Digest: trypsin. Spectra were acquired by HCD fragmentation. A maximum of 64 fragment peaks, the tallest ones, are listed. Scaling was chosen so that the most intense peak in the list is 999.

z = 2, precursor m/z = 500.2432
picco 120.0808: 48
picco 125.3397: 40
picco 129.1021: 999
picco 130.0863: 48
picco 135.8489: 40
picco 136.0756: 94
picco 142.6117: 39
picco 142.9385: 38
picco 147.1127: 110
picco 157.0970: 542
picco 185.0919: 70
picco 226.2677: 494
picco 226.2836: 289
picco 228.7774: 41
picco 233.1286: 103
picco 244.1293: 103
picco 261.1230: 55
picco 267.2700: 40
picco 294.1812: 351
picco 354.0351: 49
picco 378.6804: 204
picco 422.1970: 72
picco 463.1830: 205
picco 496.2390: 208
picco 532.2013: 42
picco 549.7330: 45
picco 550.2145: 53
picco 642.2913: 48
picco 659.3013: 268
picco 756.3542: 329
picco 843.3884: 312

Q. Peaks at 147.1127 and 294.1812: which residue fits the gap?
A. A difference of 147.0685 is observed; it matches phenylalanine (F), residue mass 147.0684.

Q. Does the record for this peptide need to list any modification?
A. No, none to report.

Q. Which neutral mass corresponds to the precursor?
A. 998.472 Da, which is the difference m/z − 1.00728 multiplied by 2.

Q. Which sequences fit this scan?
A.
1. GVSPYSDFK	99%

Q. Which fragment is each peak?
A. 147.1127 -> y1, 294.1812 -> y2, 496.2390 -> y4, 659.3013 -> y5, 756.3542 -> y6, 378.6804 -> y6 2+, 843.3884 -> y7, 422.1970 -> y7 2+, 157.0970 -> b2, 244.1293 -> b3, 130.0863 -> y1-NH3, 129.1021 -> a2, 185.0919 -> SP internal, 233.1286 -> PY-CO internal, 261.1230 -> PY internal, 463.1830 -> PYSD internal, 120.0808 -> immonium F, 136.0756 -> immonium Y

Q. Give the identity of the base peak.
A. Peak m/z 129.1021 -> a2: the first 2 residues (GV), charge 1+, minus CO.

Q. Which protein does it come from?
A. DNA-directed RNA polymerase subunit alpha (rpoA, Q8HUH2, Chlamydomonas reinhardtii), residues 353 to 361.